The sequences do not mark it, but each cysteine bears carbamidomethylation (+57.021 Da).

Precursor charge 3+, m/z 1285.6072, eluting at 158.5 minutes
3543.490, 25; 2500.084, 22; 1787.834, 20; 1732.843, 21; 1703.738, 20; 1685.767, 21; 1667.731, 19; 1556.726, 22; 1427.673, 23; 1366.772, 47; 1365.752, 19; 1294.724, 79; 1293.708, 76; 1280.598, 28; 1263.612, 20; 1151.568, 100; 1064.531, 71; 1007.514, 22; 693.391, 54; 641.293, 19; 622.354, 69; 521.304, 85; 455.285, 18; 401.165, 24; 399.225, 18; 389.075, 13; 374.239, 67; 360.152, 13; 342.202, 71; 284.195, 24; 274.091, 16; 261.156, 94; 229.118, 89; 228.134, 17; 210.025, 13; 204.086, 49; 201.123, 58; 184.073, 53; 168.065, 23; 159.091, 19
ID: DIILGDDGSYSYVLSGNTWLEEFESGGEQATFLNK
How sure: 0.90
Formula: C172H252N40O61
Monoisotopic mass: 3853.7847 Da
Precursor mass error: +3.9 ppm
Share of listed intensity explained: 64%
Bonds covered: 15 of 34
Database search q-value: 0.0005
Measured neutral mass: 3853.800 Da
Order taken from the database: D1-I2, G5-L20, G27-Q29, N34-K35
Ion assignments: 159.09 (immonium W), 201.12 (a2), 228.13 (internal-LN), 229.12 (b2), 261.16 (y2), 284.20 (internal-ILG), 342.20 (b3), 360.15 (internal-SGNT), 374.24 (y3), 399.23 (internal-ILGD), 401.17 (internal-LGDD), 455.29 (b4), 521.30 (y4), 622.35 (y5), 693.39 (y6), 1007.51 (y9), 1064.53 (y10), 1151.57 (y11), 1280.60 (y12), 1427.67 (y13), 1556.73 (y14), 1685.77 (y15)

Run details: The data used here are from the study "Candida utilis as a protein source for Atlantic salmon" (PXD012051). The sample was sourced from Salmo salar. Experimental condition: material: blood plasma. Proteins were proteolysed with trypsin. The instrument in this experiment was Q Exactive.